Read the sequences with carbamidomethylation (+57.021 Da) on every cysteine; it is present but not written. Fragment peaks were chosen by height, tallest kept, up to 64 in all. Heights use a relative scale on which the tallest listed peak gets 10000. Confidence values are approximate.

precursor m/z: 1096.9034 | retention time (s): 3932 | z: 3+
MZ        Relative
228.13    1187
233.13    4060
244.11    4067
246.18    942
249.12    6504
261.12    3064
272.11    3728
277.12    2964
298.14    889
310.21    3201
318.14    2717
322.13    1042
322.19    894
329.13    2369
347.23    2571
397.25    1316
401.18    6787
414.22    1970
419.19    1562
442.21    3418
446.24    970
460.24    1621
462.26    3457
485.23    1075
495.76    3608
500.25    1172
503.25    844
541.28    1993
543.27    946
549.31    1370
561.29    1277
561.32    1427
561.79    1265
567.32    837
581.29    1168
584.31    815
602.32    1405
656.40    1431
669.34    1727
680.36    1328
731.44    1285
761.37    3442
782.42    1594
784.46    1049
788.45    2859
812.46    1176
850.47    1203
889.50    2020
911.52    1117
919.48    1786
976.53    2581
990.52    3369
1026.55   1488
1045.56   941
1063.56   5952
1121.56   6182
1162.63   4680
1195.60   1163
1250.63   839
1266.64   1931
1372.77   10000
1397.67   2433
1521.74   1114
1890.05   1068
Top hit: none found
Precursor neutral mass: 3287.688 Da

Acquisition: The protease used was trypsin. Note that fragmentation was by HCD.